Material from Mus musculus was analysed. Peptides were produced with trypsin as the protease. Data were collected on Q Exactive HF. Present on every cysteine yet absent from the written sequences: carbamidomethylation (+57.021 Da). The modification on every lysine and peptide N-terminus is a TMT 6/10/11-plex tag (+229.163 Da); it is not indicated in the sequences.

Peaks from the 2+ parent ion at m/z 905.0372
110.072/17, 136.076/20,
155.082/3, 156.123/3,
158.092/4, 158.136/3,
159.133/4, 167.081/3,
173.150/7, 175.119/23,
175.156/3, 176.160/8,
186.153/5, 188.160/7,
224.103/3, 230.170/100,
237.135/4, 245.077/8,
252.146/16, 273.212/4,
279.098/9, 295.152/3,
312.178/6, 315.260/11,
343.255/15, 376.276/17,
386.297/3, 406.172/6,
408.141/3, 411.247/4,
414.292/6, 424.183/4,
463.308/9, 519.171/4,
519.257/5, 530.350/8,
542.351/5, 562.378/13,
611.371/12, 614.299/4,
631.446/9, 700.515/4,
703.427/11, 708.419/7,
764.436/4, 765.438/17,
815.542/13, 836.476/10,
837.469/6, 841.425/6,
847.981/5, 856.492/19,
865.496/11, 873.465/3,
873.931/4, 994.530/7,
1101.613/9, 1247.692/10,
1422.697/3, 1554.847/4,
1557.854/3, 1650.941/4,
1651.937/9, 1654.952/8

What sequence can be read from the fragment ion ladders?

The precursor m/z of 905.0372 at charge 2+ translates to a neutral mass of 1808.060 Da.

For the y series, read from the C-terminus and start from water plus a proton (19.018):
y1 376.276: +357.258 = K(+229.16)
y2 463.308: +87.032 = S
y3 562.378: +99.070 = V
y5 764.436: +202.058 = possibly A + M, or D + S (order not shown)
y7 994.530: +230.094 = possibly E + T, or M + V (order not shown)
MH+ exceeds the last y ion by 814.54, corresponding to a gap of unknown composition

b ladder as read from the N-terminus, with a proton (1.007) as the base:
b1 343.255: +342.248 = L/I with the terminal +229.16
b2 700.515: +357.260 = K(+229.16)
b3 815.542: +115.027 = D
b? 1247.692: +432.150 = a gap of unknown composition
Going from the last b ion to the whole peptide (MH+ minus water): 543.36 = a gap of unknown composition

These singly charged ions give only part of the sequence: LKD[230.094 Da][202.058 Da]VSK. L is written for L/I.

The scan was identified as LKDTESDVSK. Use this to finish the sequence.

230.094 Da is TE, whose residues add up to 230.090.
202.058 Da is SD, whose residues add up to 202.059.
Total: 1808.050 Da calculated, 1808.060 Da from the precursor.

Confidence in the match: 99%
Fragment annotation:
230.17	tag ion
376.28	y1
343.26	b1
815.54	b3
562.38	y3
315.26	a1
1247.69	b7
463.31	y2
994.53	y7
764.44	y5
700.52	b2